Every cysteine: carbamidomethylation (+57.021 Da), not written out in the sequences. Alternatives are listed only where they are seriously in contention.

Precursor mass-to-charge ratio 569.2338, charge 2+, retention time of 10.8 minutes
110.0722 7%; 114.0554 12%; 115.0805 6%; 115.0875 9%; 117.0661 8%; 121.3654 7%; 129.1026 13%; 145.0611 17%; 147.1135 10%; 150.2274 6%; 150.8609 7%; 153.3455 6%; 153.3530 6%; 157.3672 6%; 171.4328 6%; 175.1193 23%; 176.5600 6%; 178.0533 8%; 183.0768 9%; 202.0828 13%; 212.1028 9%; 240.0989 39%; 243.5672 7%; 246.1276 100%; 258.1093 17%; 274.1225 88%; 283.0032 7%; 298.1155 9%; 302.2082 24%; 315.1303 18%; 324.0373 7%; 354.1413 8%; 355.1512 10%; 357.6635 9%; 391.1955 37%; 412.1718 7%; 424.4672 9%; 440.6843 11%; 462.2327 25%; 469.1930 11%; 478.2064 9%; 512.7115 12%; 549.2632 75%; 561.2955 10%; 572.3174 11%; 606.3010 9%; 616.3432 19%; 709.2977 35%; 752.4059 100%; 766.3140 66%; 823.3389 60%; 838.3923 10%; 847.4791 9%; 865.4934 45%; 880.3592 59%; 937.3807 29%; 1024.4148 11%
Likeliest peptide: [Acetyl]-ASGGGGCSASER (99%)
Error: +1.2 ppm
Backbone bonds with an ion: 10 of 11
Protein: Sorting nexin-1 (SNX1, Q13596)
Organism: Homo sapiens
Observed mass: 1136.453 Da
Assigned peaks:
b1	114.0554
internal SG-CO	117.0661
internal SG	145.0611
y1	175.1193
b2-H2O	183.0768
internal SGG	202.0828
b3-H2O	240.0989
b3	258.1093
b4	315.1303
b5-H2O	354.1413
y6 2+	355.1512
y3	391.1955
y8 2+	412.1718
y9 2+	440.6843
y4	462.2327
y10 2+	469.1930
y11 2+	512.7115
y5	549.2632
y6	709.2977
y7	766.3140
y8	823.3389
y9	880.3592
y10	937.3807
y11	1024.4148

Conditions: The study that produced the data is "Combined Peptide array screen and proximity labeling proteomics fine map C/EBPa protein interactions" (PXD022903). In terms of species, the sample is from Homo sapiens. Sample conditions: strain: NB4; material: cells; genotype: BirA* ligase only (control); extract: neutravidin pulldown of biotinylated proteins; method: BioID, label-free DDA, Q Exactive HF-X. Enzyme: trypsin. Frag. method: HCD.